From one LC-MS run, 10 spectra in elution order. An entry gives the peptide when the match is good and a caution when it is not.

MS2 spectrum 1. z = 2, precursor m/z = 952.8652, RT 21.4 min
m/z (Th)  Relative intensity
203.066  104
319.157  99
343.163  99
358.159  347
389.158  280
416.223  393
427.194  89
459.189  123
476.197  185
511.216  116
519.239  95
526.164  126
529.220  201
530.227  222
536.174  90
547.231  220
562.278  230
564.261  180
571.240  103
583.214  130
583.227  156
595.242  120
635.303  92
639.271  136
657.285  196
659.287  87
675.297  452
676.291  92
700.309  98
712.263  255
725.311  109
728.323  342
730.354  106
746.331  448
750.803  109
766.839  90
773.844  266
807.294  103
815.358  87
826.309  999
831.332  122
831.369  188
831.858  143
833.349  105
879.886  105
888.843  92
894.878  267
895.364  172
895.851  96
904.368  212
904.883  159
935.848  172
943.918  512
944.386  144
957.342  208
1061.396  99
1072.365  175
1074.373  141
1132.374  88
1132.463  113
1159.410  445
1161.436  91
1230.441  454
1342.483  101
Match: SSVDSAQASDMGGES(+79.97)PGSR
Conf.: secure, 98%
Alternatives: -
Matched peaks:
ion	m/z
y8+	826.309
y12+	1230.441
b7+	675.297
b8+	746.331
y11+	1159.410
y4+	416.223
b8-H2O+	728.323
y6+	712.263
b6+	547.231
y9+	957.342
b6-H2O+	529.220
b7-H2O+	657.285
b5+	476.197
y10+	1072.365
y5+	583.227
y12-H3PO4+	1132.463
b9+	833.349
int. DS	203.066
y16-H2O++	807.294
a6+	519.239
b9-H2O+	815.358

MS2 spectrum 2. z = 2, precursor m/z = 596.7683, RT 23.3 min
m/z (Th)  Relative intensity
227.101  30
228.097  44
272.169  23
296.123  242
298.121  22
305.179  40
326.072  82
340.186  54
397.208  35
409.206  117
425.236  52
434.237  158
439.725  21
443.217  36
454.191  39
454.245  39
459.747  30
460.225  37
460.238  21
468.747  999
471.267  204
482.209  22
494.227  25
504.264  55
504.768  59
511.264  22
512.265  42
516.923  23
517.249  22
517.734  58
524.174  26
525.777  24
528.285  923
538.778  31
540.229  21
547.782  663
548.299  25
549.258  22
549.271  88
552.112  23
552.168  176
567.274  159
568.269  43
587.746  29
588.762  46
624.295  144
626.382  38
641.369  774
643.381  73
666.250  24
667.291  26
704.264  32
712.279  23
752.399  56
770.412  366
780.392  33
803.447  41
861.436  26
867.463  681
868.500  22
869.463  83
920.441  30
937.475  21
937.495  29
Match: SAS(+79.97)PELGPAQR
Conf.: secure, 99%
Alternatives: -
Matched peaks:
ion	m/z
y9-H3PO4++	468.747
y5+	528.285
y6+	641.369
y8+	867.463
parent-H3PO4++	547.782
y7+	770.412
y4+	471.267
b5+	552.168
b6-H3PO4+	567.274
y8++	434.237
b7-H3PO4+	624.295
b3+	326.072
y10-H3PO4++ iso1	504.768
y9++	517.734
y7-H2O+	752.399
y10-H3PO4++	504.264
int. PEL	340.186
b3-H3PO4+	228.097
b5-H3PO4+	454.191
int. PELG	397.208
b7-H2O+	704.264
b10-H3PO4+	920.441
int. PE	227.101
a5+	524.174
y5-NH3+	511.264

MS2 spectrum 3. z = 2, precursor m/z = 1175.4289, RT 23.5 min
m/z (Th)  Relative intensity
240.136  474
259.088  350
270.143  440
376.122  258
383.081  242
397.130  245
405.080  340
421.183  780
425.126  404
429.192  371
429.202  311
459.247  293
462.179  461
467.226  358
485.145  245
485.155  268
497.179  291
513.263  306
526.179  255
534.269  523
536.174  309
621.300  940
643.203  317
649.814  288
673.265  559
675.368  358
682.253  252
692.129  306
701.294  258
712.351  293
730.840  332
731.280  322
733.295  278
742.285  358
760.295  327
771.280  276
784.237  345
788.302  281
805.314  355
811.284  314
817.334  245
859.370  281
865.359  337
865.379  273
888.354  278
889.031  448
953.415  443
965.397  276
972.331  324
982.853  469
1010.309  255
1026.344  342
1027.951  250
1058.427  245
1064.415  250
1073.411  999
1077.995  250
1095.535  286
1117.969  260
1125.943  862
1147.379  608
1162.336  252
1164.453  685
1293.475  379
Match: AVEEEDSQAEDS(+79.97)DEDSLC(+57.02)NK
Conf.: secure, 98%
Alternatives: -
Matched peaks:
ion	m/z
y5+	621.300
y3+	421.183
y10-H3PO4+	1164.453
b6+	673.265
y4+	534.269
y11-H3PO4+	1293.475
b7-H2O+	742.285
b7+	760.295
b4+	429.202
b8+	888.354

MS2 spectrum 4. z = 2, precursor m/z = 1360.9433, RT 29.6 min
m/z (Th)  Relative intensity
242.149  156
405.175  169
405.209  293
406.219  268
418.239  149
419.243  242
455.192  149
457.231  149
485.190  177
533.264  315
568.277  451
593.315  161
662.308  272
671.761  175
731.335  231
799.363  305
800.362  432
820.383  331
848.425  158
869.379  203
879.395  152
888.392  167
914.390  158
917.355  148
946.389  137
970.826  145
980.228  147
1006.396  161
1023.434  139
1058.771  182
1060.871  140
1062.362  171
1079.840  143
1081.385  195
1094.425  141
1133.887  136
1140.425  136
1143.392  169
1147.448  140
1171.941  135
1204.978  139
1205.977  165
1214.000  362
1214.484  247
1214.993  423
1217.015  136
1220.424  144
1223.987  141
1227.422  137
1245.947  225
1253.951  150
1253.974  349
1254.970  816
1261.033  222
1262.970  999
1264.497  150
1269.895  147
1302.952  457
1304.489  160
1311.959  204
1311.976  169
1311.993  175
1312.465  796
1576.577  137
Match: LQYYYS(+79.97)SS(+79.97)EDEDS(+79.97)DHEDKDR
Conf.: uncertain, 45%
Alternatives: LQYYYS(+79.97)S(+79.97)SEDEDS(+79.97)DHEDKDR [outside chance, 25%]; LQYYYSS(+79.97)S(+79.97)EDEDS(+79.97)DHEDKDR [outside chance, 20%]
The site of the modification is ambiguous.
Matched peaks (best match):
ion	m/z
b4+	568.277
b6-H3PO4+	800.362
y4+	533.264
y6+	799.363
b3+	405.209
y5+	662.308
b5+	731.335
parent-H3PO4++	1311.959
y8+	1081.385
y11-H3PO4++	671.761
y7+	914.390
b2+	242.149
y3+	418.239
int. QYY	455.192

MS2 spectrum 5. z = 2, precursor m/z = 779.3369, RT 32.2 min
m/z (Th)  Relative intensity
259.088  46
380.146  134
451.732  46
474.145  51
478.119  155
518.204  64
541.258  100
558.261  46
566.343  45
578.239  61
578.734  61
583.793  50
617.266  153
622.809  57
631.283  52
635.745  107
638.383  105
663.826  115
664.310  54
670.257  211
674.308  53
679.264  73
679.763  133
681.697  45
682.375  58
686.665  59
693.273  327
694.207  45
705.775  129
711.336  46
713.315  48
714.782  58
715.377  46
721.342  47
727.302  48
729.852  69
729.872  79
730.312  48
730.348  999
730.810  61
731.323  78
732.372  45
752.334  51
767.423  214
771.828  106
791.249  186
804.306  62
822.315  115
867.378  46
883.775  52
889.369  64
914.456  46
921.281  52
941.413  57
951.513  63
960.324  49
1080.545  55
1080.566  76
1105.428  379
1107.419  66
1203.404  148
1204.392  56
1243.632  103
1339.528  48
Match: LLKPGEEPSEYT(+79.97)D
Conf.: secure, 99%
Alternatives: -
Matched peaks:
ion	m/z
parent-H3PO4++	730.348
y10-H3PO4+	1105.428
y6-H3PO4+	693.273
b7+	767.423
y6+	791.249
y3+	478.119
y11-H3PO4++	617.266
y10+	1203.404
y3-H3PO4+	380.146
b12-H3PO4++	663.826
y7-H3PO4+	822.315
b6+	638.383
b11+	1243.632
b10+	1080.566
b9+	951.513
y5+	694.207

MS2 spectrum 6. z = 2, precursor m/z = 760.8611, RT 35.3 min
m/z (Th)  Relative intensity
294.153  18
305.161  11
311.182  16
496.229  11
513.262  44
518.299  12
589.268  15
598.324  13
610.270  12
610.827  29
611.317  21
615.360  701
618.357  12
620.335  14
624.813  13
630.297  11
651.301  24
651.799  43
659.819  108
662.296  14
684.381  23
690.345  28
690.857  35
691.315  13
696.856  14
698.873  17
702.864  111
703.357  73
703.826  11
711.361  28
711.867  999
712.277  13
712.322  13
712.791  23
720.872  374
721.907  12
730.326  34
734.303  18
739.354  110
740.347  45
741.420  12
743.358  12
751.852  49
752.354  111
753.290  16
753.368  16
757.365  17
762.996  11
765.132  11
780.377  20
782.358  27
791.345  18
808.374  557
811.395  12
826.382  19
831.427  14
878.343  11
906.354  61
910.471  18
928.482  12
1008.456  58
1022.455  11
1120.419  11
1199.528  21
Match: AMPGRPES(+79.97)PPVFR
Conf.: secure, 99%
Alternatives: -
Matched peaks:
ion	m/z
parent-H3PO4++	711.867
y5+	615.360
b8-H3PO4+	808.374
b7+	739.354
y11++	659.819
b8+	906.354
y8+	1008.456
parent-H2O++	751.852
b5+	513.262
y11-H3PO4++	610.827
a7+	711.361
y6+	782.358
y11-NH3++	651.301
y6-H3PO4+	684.381
b11+	1199.528
y8-H3PO4+	910.471
int. PGR	311.182
b12-H3PO4++	624.813
b5-NH3+	496.229
y2-NH3+	305.161

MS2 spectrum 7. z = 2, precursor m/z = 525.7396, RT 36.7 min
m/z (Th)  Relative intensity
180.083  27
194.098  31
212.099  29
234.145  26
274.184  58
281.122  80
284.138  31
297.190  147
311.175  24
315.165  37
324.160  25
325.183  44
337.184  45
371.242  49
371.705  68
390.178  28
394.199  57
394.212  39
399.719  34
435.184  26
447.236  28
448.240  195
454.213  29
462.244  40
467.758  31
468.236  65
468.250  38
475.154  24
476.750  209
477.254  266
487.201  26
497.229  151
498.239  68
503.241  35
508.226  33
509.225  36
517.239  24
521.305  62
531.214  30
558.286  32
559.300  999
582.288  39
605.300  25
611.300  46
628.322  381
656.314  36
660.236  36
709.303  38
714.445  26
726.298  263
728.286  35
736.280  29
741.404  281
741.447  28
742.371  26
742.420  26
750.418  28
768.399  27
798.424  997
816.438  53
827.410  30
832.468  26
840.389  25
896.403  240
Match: GPGLS(+79.97)PGMVR
Conf.: secure, 99%
Alternatives: -
Matched peaks:
ion	m/z
y5+	559.300
y8-H3PO4+	798.424
y6-H3PO4+	628.322
y7-H3PO4+	741.404
y6+	726.298
y8+	896.403
parent-H3PO4++	476.750
y9-H3PO4++	448.240
y9++	497.229
a4+	297.190
y2+	274.184
b4+	325.183
y4+	462.244
b5-H3PO4+	394.212
y8-H3PO4++	399.719
b3+	212.099
parent-NH3++	517.239

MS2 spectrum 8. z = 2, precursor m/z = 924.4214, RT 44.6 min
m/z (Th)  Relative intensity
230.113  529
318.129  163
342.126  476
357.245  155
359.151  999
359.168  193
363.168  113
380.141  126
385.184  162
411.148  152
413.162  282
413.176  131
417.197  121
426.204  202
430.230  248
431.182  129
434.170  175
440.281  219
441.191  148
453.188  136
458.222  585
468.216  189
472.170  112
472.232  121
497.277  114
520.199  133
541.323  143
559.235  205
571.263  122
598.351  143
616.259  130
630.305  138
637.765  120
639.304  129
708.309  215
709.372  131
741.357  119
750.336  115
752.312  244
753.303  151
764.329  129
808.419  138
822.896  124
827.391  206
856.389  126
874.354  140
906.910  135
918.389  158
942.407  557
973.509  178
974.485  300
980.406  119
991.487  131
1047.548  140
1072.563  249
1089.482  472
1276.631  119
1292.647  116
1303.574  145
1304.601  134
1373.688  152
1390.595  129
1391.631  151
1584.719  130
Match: TQEVSDVFSDTTT(+79.97)PIK
Conf.: probable, 95%
Alternatives: TQEVSDVFSDTT(+79.97)TPIK [outside chance, 5%]
The site of the modification is ambiguous.
Matched peaks (best match):
ion	m/z
b3+	359.151
b4+	458.222
y8+	942.407
b2+	230.113
b3-NH3+	342.126
y9+	1089.482
y4-H3PO4+	440.281
y3+	357.245
b4-NH3+	441.191
y11+	1303.574
y5-H3PO4+	541.323
y9-H3PO4+	991.487
y5+	639.304
y12+	1390.595

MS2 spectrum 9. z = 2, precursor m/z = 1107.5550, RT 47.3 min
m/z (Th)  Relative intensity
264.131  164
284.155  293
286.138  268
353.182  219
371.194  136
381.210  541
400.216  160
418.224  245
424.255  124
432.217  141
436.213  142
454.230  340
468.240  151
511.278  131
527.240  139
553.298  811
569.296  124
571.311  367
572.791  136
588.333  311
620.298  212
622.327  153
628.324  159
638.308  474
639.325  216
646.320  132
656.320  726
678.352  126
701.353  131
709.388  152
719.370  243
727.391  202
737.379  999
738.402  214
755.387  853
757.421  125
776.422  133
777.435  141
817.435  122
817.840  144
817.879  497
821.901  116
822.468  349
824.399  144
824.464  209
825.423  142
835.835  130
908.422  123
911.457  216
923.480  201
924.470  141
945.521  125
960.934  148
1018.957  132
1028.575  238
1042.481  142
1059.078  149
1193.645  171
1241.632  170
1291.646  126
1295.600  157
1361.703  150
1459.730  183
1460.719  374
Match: PSPVSSTVPAPS(+79.97)PLSAAAVSPSK
Conf.: probable, 90%
Alternatives: -
Matched peaks:
ion	m/z
b8-H2O+	737.379
b8+	755.387
b7+	656.320
b4+	381.210
b7-H2O+	638.308
y6-NH3+	571.311
y6+	588.333
y4+	418.224
a8+	727.391
b10+	923.480
y15+	1459.730
y13-H3PO4+	1193.645
b3-H2O+	264.131
y4-H2O+	400.216
a7+	628.324
b5+	468.240
y13++	646.320
y13+	1291.646
y9+	817.435
y17-NH3++	821.901

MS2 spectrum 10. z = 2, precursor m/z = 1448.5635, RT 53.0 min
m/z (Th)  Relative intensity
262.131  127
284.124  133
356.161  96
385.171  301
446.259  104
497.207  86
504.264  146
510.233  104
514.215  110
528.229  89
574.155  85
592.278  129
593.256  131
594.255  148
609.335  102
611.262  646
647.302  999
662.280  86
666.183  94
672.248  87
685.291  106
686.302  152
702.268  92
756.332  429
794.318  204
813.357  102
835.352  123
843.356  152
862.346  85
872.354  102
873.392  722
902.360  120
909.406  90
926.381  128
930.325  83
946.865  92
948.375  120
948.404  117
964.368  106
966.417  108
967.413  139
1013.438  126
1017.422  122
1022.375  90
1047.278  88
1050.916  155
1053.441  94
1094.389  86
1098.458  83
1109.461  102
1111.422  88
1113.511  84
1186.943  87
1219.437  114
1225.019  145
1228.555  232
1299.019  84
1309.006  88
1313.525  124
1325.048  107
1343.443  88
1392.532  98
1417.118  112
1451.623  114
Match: DHGFEVASTS(+79.97)PEDESPGSNPEPDATPF
Conf.: favoured, 65%
Alternatives: DHGFEVASTSPEDES(+79.97)PGSNPEPDATPF [outside chance, 15%]; DHGFEVAST(+79.97)SPEDESPGSNPEPDATPF [outside chance, 10%]
The site of the modification is ambiguous.
Matched peaks (best match):
ion	m/z
y6+	647.302
y8+	873.392
int. PEPDAT	611.262
b7+	756.332
int. PDAT	385.171
y12+	1228.555
b8+	843.356
int. PDA	284.124
b10-H3PO4+	1013.438
b6+	685.291
b10+	1111.422
b25-NH3++	1309.006

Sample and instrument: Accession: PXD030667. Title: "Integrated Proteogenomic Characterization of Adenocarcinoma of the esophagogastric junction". Sample organism: Homo sapiens. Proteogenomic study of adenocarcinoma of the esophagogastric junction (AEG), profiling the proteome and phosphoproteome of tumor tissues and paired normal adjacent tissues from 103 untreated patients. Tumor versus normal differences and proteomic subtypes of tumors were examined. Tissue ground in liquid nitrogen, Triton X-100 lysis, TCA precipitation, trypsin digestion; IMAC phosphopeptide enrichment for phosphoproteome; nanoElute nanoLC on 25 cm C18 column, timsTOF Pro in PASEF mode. Proteins were cut into peptides with trypsin.